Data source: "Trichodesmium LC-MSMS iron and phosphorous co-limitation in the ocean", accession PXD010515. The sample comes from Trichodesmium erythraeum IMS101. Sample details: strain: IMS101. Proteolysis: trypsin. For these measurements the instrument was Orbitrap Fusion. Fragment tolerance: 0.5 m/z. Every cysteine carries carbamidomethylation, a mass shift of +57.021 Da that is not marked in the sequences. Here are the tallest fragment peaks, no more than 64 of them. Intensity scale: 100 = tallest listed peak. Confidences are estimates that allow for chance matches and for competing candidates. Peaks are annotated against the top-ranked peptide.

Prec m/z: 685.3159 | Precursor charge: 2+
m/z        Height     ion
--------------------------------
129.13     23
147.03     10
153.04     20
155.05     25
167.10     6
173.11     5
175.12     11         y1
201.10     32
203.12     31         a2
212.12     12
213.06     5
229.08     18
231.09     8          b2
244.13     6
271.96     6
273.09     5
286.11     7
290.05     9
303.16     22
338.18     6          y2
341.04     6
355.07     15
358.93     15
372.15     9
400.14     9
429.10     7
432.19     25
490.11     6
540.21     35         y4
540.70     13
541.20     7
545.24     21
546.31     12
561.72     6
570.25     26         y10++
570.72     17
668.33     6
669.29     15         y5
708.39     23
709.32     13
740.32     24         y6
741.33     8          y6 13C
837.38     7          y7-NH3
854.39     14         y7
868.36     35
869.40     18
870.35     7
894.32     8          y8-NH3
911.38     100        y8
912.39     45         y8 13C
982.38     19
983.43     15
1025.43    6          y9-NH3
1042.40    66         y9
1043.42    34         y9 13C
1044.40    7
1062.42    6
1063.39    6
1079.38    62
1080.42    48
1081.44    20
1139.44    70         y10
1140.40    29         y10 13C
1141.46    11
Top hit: VMPMGNAETTYR
Conf.: near certain
Modified residues: none | Calculated mass: 1368.6166 Da | Precursor error: +0.5 ppm | Explained intensity: 45% | Protein's organism: Trichodesmium erythraeum | Observed mass: 1368.617 Da | Residues whose order the peaks leave open: V1-M2